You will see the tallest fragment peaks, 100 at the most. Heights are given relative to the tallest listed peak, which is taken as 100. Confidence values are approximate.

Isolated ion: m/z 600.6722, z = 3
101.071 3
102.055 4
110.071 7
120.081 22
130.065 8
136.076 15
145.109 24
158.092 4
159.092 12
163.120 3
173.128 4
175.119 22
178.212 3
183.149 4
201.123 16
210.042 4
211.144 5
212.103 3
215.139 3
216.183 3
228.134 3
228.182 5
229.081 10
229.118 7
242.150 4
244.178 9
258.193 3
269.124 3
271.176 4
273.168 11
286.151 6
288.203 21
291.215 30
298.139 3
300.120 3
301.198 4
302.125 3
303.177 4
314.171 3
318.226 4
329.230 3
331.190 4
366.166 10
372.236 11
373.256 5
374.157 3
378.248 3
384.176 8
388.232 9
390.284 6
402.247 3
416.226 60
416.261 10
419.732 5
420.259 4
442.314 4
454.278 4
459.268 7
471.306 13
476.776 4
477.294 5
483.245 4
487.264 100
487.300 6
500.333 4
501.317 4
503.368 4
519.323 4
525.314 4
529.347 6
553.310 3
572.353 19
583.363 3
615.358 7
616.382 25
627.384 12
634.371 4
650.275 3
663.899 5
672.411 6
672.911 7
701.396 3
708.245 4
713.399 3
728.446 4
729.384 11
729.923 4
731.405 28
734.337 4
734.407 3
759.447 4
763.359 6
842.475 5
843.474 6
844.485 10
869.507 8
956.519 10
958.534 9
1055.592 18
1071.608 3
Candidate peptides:
  [Acetyl]-ADIDK[iTRAQ4plex]LNIDSIIQR (0.99)
Modifications: acetylation on the N-terminus and an iTRAQ 4-plex tag on K5
Elemental formula: C75[13C]3H134N21[15N]O26
Calculated mass: 1798.9911 Da
Precursor error: +2.1 ppm
Share of listed intensity explained: 28%
Protein: Serine/threonine-protein phosphatase PP1-gamma catalytic subunit (Ppp1cc, P63087)
Residues: 2-15
Taxon: Mus musculus
Observed mass: 1798.995 Da
Peak labels: y1 at 175.119, y2 at 303.177, y3 at 416.261, y4 at 529.347, y5 at 616.382, y6 at 731.405, y7 at 844.485, y8 at 958.534, y9 at 1071.608, y10²⁺ at 672.411, y11²⁺ at 729.923, b2 at 229.081, b5 at 729.384, b6 at 842.475, b7 at 956.519, y1-NH3 at 158.092, y2-NH3 at 286.151, y6-H2O at 713.399, y10-NH3²⁺ at 663.899, a3 at 314.171, a5 at 701.396, int(K[iTRAQ4plex]LN) at 500.333, int(IDK[iTRAQ4plex]) at 501.317, int(DK[iTRAQ4plex]LN) at 615.358, imm(Q) at 101.071, tag ion at 145.109, y10²⁺+i at 672.911

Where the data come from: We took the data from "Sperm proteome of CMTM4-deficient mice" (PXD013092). Sample: Mus musculus. Conditions of this sample: material: sperm; itraq mix: Cmtm4 knockout and wild type. Digestion protease: trypsin. Instrument = Q Exactive.